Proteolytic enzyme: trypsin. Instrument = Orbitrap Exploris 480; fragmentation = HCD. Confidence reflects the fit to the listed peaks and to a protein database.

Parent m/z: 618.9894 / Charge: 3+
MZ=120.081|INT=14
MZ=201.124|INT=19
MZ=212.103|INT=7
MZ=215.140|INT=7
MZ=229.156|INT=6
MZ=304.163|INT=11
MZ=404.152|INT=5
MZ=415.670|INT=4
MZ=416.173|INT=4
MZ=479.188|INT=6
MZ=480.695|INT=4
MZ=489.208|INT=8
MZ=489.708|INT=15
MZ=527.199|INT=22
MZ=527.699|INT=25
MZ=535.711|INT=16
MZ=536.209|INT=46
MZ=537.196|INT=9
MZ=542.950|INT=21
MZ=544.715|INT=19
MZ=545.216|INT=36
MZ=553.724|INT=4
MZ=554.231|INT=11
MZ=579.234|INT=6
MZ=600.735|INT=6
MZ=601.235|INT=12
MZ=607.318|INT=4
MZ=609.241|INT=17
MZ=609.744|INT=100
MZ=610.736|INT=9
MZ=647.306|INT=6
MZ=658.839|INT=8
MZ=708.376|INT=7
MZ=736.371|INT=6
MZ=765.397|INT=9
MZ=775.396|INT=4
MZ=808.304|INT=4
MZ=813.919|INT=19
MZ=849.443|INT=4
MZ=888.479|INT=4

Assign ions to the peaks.
304.163  y2
647.306  y5
775.396  y6
888.479  y7
658.839  y11(2+)
708.376  y12(2+)
765.397  y13(2+)
813.919  y14(2+)
542.950  y14(3+)
201.124  a2

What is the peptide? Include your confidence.
DIPNVGEEILKDLDER (prob. 0.99)